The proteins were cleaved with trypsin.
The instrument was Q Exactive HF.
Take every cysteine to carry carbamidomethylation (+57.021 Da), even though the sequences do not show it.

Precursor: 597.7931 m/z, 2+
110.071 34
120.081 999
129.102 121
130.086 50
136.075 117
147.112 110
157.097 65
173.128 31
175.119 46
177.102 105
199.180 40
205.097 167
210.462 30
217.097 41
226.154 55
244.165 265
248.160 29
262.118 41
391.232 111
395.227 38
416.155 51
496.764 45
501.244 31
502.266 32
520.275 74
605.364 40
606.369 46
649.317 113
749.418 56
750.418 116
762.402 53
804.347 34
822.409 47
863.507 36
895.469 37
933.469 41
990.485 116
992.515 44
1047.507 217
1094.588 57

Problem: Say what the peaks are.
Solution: y1 +K = 147.112; y2 +P = 244.165; y3 +F = 391.232; y4 +E = 520.275; y5 +E = 649.317; y6 +L = 762.402; y8 +GN = 933.469; y9 +G = 990.485; y10 +G = 1047.507; b2 +FG = 205.097; b3 +G = 262.118; b8 = 804.347; y1-H2O = 129.102; y1-NH3 = 130.086; y2-H2O = 226.154; y4-H2O = 502.266; b5-NH3 = 416.155; a2 = 177.102; immonium F = 120.081

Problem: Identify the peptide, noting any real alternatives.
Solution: {"FGGGNLEEFPK": 0.99}